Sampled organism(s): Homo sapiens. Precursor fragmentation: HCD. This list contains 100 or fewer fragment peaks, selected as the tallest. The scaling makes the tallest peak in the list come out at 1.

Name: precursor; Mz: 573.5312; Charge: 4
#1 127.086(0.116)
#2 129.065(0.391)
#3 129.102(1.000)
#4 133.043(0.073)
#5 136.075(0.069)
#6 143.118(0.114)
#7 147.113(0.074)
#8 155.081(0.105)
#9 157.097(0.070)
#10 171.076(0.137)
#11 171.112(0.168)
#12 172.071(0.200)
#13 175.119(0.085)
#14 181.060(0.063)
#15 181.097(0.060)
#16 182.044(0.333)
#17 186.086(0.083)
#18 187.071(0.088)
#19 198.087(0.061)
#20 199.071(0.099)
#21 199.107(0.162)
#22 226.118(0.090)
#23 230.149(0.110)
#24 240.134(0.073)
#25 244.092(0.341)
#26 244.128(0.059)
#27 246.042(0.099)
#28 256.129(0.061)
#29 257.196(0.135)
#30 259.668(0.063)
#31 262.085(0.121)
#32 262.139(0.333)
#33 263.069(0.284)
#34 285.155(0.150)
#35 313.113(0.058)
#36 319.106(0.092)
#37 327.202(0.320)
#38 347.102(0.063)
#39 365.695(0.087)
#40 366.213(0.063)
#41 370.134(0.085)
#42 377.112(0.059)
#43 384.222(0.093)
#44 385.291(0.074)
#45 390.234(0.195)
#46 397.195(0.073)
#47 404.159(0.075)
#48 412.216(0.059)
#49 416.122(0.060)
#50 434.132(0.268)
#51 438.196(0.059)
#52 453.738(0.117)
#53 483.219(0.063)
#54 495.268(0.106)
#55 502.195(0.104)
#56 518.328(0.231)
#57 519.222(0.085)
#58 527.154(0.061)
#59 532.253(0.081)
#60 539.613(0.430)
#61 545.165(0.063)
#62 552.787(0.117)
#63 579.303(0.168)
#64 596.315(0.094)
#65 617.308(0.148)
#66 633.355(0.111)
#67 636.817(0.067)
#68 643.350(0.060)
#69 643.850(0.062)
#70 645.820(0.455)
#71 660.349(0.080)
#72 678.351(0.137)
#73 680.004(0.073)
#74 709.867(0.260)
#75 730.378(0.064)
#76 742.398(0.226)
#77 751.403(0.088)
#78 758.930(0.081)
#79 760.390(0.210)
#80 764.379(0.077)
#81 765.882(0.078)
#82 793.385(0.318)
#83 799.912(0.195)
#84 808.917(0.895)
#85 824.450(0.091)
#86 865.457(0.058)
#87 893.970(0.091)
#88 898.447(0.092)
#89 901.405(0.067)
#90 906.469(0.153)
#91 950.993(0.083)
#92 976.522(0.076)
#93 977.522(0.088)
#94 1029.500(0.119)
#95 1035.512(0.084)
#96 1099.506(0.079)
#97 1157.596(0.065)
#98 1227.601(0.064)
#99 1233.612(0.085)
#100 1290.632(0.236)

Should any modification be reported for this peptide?
Yes. The peptide carries the following: oxidation on M4 and carbamidomethylation on C16.

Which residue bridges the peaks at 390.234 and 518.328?
Gap of 128.094 observed, consistent with residue mass 128.095 for lysine (K).

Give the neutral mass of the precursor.
2290.096 Da, i.e. (m/z − 1.00728) × 4.

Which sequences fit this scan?
#1 GADM(+15.99)NGLPTKGPTEIC(+57.02)DKKKD: 99%

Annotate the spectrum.
int GP-CO	127.086
b2	129.065
immonium C(cam)	133.043
int GL-CO	143.118
int GP	155.081
int GL	171.112
int NG	172.071
int PT-H2O	181.097
int AD	187.071
int PT	199.107
int TK	230.149
b3	244.092
y2-H2O	244.128
int GPT	256.129
int KK	257.196
y4++	259.668
int M(+15.99)N	262.085
y2	262.139
int DM(+15.99)	263.069
int NGL	285.155
int M(+15.99)NG	319.106
int PTK	327.202
int DM(+15.99)N	377.112
int PTKG	384.222
int KKK	385.291
y3	390.234
y6++	397.195
int C(+57.02)DK	404.159
int DM(+15.99)NG	434.132
y7++	453.738
y4	518.328
int C(+57.02)DKK	532.253
y14+++	539.613
b6-NH3	545.165
y16+++	596.315
y10++	617.308
y5	633.355
y11-H2O++	636.817
y11++	645.820
y12++	709.867
y13++	760.390
y6	793.385
y14-H2O++	799.912
y14++	808.917
y15++	865.457
y16++	893.970
y7	906.469
y17++	950.993
y8	1035.512
y10	1233.612
y11	1290.632

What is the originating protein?
UPF0729 protein C18orf32 (C18orf32, Q8TCD1), residues 56 to 76.